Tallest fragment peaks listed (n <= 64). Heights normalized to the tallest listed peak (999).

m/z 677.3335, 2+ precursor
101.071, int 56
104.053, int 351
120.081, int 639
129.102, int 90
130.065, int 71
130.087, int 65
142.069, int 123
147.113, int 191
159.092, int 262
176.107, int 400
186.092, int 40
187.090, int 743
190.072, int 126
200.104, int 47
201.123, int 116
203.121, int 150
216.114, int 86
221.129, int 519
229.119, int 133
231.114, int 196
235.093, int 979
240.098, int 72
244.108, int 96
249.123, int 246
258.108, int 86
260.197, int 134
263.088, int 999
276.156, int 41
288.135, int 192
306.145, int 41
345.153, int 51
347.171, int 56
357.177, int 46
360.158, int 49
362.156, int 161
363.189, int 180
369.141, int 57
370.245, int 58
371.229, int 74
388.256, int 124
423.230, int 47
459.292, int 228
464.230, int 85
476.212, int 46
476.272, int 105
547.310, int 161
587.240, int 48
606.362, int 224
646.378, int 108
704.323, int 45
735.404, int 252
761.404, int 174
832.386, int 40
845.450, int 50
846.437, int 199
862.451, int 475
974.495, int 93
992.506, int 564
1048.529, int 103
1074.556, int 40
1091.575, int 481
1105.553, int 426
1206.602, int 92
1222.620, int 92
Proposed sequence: MMVEQEFAQLK
Conf.: 0.99
Mods: none | Chemical formula: C59H96N14O18S2 | Monoisotopic mass: 1352.6468 Da | Precursor error: +4.1 ppm | Bond coverage: 9 of 10 | Neutral mass: 1352.652 Da | Order not fixed by the main ion series: E4-Q5
Fragment assignments:
Imm-Q: 101.071
Imm-M: 104.053
Imm-F: 120.081
y1-18: 129.102
y1-17: 130.087
y1: 147.113
internal-AQ: 200.104
internal-VE-28: 201.123
internal-MV-28: 203.121
internal-VE: 229.119
internal-MV: 231.114
a2: 235.093
internal-EQ-18: 240.098
internal-EQ: 258.108
y2: 260.197
b2: 263.088
internal-FAQ: 347.171
internal-VEQ: 357.177
internal-MVE: 360.158
b3: 362.156
y3-18: 370.245
y3-17: 371.229
y3: 388.256
y7-18(2+): 423.230
y4: 459.292
internal-QEFA: 476.212
y5: 606.362
y6: 735.404
y7-18: 845.450
y7-17: 846.437
y8-18: 974.495
y8: 992.506
y9-17: 1074.556
y9: 1091.575
y10: 1222.620
Likely co-fragmented peptide: FTGWTDVALSEK, charge 2, m/z 677.34; its peaks: b2 249.123, y2 276.156, b3 306.145, y3 363.189, y4 476.272, y5 547.310, y6 646.378, y7 761.404, y8 862.451, y9 1048.529, y10 1105.553, y11 1206.602

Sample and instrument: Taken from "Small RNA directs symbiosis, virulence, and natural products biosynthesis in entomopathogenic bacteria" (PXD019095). Sample source (organism): Photorhabdus laumondii. The peptides result from digestion with trypsin. Spectrometer: Q Exactive.